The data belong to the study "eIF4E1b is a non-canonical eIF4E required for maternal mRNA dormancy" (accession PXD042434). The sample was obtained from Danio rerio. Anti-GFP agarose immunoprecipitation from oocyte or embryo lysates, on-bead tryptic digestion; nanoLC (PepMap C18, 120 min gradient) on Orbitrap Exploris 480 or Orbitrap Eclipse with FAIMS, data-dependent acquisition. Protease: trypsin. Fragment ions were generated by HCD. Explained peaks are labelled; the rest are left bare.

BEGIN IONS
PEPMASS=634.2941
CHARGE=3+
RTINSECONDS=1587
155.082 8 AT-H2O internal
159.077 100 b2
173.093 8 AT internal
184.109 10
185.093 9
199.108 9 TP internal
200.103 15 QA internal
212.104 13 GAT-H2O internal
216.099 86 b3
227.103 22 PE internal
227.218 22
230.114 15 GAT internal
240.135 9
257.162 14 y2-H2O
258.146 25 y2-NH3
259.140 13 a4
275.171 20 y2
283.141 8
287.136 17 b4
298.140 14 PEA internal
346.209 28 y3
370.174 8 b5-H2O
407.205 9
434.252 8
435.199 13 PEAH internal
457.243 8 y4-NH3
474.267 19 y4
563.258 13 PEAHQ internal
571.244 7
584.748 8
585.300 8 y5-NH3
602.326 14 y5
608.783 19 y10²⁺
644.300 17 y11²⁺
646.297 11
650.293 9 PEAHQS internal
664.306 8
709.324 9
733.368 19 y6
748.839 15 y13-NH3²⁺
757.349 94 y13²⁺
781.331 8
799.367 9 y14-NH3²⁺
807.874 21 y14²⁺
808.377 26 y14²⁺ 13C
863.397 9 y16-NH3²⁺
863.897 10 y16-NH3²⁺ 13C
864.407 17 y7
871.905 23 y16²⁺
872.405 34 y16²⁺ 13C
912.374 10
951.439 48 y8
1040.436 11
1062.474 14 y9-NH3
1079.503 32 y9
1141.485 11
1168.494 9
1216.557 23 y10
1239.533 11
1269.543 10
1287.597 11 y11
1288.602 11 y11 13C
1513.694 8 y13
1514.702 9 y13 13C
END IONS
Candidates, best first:
  SAGATPEAHQSMMQQAQK (99%)
Precursor error: +2.0 ppm | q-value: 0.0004 | Order not fixed by the main ion series: S1-A2, P6-E7, Q17-K18